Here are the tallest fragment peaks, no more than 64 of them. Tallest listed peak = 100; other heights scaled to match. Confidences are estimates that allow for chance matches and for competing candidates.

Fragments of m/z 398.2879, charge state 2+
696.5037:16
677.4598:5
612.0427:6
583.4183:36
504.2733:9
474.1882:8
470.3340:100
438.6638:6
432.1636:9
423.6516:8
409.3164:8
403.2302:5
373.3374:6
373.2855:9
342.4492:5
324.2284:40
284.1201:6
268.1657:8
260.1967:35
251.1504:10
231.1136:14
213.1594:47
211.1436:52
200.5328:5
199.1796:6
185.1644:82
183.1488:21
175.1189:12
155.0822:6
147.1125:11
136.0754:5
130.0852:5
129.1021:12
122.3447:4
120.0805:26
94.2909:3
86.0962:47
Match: VLIPLLK (prob. 0.99)
Modified residues: none
Precursor error: -2.2 ppm
Backbone bonds with an ion: 6 of 6
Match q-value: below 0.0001
Source protein: Protein LDB17 (LDB17, Q12342)
Location: 352-358
Taxon: Saccharomyces cerevisiae
Stretches of unproven order: none
Ions assigned: 86.0962 imm(L/I), 129.1021 y1-H2O, 130.0852 y1-NH3, 147.1125 y1, 183.1488 internal IP-CO, 185.1644 a2, 211.1436 internal IP, 213.1594 b2, 260.1967 y2, 324.2284 internal LIP, 373.2855 y3, 470.3340 y4, 583.4183 y5, 696.5037 y6

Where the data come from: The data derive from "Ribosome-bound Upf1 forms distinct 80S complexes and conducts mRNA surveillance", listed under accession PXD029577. The sample originates from Saccharomyces cerevisiae. Sample details: method: Orbitrap Fusion Lumos, C-terminal FLAG tag dataset. The protease used was trypsin.